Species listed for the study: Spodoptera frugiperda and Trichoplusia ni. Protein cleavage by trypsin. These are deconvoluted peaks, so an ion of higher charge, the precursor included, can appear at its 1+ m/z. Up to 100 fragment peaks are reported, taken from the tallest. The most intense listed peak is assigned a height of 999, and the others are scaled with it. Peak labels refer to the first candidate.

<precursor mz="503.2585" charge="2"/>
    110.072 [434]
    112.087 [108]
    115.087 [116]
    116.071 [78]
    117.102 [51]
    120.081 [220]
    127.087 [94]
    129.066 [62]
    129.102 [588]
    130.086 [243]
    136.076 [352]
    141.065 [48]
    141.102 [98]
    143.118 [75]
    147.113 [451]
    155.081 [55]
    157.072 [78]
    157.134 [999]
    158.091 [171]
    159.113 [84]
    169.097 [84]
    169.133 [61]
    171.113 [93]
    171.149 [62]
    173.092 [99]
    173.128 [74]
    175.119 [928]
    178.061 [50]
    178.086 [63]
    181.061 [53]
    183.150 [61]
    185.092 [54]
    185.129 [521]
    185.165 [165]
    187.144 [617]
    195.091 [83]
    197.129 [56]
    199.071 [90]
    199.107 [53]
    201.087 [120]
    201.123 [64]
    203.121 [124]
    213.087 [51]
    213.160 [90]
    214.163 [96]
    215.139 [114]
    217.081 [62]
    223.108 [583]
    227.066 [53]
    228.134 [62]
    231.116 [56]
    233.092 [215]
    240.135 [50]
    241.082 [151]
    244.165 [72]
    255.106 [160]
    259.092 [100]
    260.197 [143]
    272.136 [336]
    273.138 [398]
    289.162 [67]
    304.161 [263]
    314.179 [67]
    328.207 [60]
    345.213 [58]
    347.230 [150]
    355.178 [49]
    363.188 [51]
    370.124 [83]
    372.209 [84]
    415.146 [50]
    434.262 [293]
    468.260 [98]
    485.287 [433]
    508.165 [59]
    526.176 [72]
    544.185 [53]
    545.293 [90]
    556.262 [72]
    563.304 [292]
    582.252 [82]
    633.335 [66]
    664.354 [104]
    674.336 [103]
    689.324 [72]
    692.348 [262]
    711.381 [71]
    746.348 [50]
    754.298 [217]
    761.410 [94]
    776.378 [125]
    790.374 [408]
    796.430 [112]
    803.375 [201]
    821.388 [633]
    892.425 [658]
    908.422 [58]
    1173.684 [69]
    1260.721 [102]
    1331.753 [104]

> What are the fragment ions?
y1-H2O at 129.102; y1-NH3 at 130.086; y1 at 147.113; a2 at 157.134; b2 at 185.129; y2 at 260.197; y3 at 347.230; y4 at 434.262; y5-H2O at 545.293; y5 at 563.304; y6-H2O at 674.336; y6 at 692.348; y7-H2O at 803.375; y7 at 821.388; y8 at 892.425

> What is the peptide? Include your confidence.
LAEEESSIK [99%]

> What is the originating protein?
Protein disulfide-isomerase (SFRICE_018487, A0A2H1VU96, Spodoptera frugiperda), residues 70 to 78; it is shared, with other genes numbering 1.